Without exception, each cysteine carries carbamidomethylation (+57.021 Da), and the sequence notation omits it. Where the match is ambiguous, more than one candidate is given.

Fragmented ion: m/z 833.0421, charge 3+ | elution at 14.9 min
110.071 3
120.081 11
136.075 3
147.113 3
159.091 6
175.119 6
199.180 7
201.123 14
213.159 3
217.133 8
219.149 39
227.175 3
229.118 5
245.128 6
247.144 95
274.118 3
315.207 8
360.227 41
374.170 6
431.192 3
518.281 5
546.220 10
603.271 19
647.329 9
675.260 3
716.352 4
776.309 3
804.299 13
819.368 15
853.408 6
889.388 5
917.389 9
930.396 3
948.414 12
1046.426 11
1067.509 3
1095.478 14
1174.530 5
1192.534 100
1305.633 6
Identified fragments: y1 (175.119); y5 (603.271); y6 (716.352); y7 (853.408); y9 (1067.509); b2 (229.118); b18-H2O 2+ (1095.478); a2 (201.123); immonium H (110.071); immonium F (120.081); immonium W (159.091)
Assignment: DLDWDCLIFHDVDHIPESDR, probability 90%
PTMs: only the fixed ones
Molecular formula: C109H157N29O37S
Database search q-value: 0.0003
Order not fixed by the main ion series: D1-L2, D3-D11, V12-D13, P16-D19

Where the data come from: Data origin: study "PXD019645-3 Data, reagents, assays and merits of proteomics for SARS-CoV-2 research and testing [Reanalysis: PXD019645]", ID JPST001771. Recorded for this sample: material: cells. Digestion was done with trypsin. Analysis was carried out on Orbitrap Fusion Lumos.